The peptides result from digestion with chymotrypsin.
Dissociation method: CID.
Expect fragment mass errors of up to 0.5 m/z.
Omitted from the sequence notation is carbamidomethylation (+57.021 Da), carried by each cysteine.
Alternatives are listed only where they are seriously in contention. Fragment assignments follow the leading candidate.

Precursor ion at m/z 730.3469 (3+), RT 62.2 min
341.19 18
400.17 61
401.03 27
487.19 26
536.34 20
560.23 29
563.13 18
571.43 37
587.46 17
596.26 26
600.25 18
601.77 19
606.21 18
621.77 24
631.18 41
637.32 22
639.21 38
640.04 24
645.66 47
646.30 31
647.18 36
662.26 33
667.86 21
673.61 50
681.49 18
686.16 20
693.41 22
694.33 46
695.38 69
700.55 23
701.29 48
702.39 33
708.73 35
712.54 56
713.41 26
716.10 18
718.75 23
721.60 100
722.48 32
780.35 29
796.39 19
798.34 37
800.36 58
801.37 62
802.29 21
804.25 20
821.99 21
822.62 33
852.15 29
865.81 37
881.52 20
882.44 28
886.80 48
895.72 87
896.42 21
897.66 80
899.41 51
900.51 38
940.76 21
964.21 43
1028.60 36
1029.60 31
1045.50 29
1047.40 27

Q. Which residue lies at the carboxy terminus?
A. Aspartate, written D.

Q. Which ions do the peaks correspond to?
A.
y_3: 400.17
y_4: 487.19
y_6: 701.29
y_7: 800.36
y_8: 899.41
y_18+++: 681.49
b_10++: 596.26
b_11++: 645.66
b_12++: 695.38
b_15++: 852.15
b_16++: 895.72
b_17++: 964.21
b_18++: 1028.60
b_10-H2O++ or b_5-H2O: 587.46

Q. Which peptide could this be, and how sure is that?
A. M(+15.99)ISRTPEVTCVVVDVSHED, 98%